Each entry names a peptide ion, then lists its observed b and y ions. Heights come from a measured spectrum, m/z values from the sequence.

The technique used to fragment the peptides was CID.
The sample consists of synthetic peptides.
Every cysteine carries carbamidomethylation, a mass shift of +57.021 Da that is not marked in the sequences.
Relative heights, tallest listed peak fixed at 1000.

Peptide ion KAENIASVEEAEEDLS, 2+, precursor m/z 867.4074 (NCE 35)
329.182, 9 [b3];
334.161, 12 [y3];
443.225, 24 [b4];
463.203, 60 [y4];
536.269, 18 [b10++];
556.309, 232 [b5];
571.788, 23 [b11++];
592.246, 57 [y5];
627.346, 388 [b6];
636.309, 120 [b12++];
663.283, 75 [y6];
700.831, 120 [b13++];
714.378, 201 [b7];
758.344, 1000 [b14++];
792.326, 256 [y7];
813.446, 634 [b8];
814.886, 794 [b15++];
921.368, 373 [y8];
942.489, 241 [b9];
1020.437, 88 [y9];
1071.532, 233 [b10];
1107.469, 156 [y10];
1142.569, 276 [b11];
1178.506, 122 [y11];
1271.611, 214 [b12];
1291.590, 22 [y12];
1400.654, 125 [b13];
1405.633, 23 [y13];
1515.681, 84 [b14];
1534.676, 7 [y14];
1628.765, 1 [b15]

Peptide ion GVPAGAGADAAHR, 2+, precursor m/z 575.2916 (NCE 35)
175.119, 3 [y1];
254.150, 2 [b3];
312.178, 7 [y2];
325.187, 3 [b4];
349.172, 1 [y7++];
382.208, 4 [b5];
383.215, 6 [y3];
384.691, 1 [y8++];
413.202, 19 [y9++];
448.720, 4 [y10++];
453.246, 18 [b6];
454.252, 27 [y4];
488.236, 28 [b12++];
497.247, 1000 [y11++];
510.267, 5 [b7];
546.781, 1 [y12++];
569.279, 6 [y5];
581.304, 1 [b8];
640.316, 11 [y6];
696.331, 7 [b9];
697.338, 53 [y7];
767.368, 3 [b10];
768.375, 14 [y8];
825.396, 37 [y9];
838.405, 5 [b11];
896.433, 7 [y10];
975.464, 7 [b12];
993.486, 15 [y11]

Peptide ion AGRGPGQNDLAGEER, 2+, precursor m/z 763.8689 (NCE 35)
285.167, 62 [b3];
304.162, 274 [y2];
342.188, 26 [b4];
427.199, 5 [b9++];
433.204, 11 [y3];
439.241, 3 [b5];
452.212, 2 [y8++];
483.741, 5 [b10++];
490.226, 71 [y4];
496.263, 17 [b6];
516.241, 3 [y9++];
519.260, 4 [b11++];
547.771, 5 [b12++];
561.263, 98 [y5];
593.278, 27 [y11++];
612.292, 4 [b13++];
621.789, 36 [y12++];
624.321, 33 [b7];
674.347, 1000 [y6];
676.813, 19 [b14++];
699.840, 70 [y13++];
728.350, 10 [y14++];
738.364, 66 [b8];
789.374, 56 [y7];
853.391, 945 [b9];
903.417, 62 [y8];
966.475, 83 [b10];
1031.475, 16 [y9];
1037.512, 106 [b11];
1088.497, 34 [y10];
1094.534, 47 [b12];
1185.549, 76 [y11];
1223.576, 396 [b13];
1242.571, 194 [y12];
1352.619, 157 [b14];
1398.672, 1 [y13]